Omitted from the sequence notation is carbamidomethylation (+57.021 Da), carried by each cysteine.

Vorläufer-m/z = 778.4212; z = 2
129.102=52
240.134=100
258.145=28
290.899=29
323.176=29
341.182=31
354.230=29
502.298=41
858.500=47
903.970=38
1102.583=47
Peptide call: (-17.03)-QKTIDELKDLNQK
Estimated confidence: 0.90
Mods: cyclisation to pyroglutamate on the N-terminus
Calculated mass: 1554.8253 Da
Bond coverage: 5 of 12
Protein match: Kinesin heavy chain isoform 5A (KIF5A, Q12840)
Position in protein: 725-737
Taxon: Homo sapiens
Observed mass: 1554.828 Da
Stretches of unproven order: Q1-K2, D5-E6, L7-D9, L10-K13
Fragment matches:
129.102=52 = y1-H2O
240.134=100 = b2
258.145=28 = y2-NH3
290.899=29 = n/a
323.176=29 = b3-H2O
341.182=31 = b3
354.230=29 = n/a
502.298=41 = y4
858.500=47 = y7
903.970=38 = n/a
1102.583=47 = y9

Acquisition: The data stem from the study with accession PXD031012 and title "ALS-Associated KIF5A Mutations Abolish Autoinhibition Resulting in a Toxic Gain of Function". organism=Homo sapiens. Sample details: strain: SK-N-AS; material: cell lysate; genotype: V5-KIF5A wild type; treatment: anti-V5 immunoprecipitation; time: 24 h after transfection; extract: V5 immunoprecipitate eluate; method: nanoLC C18, positive mode, DDA, Q Exactive. Digest: trypsin.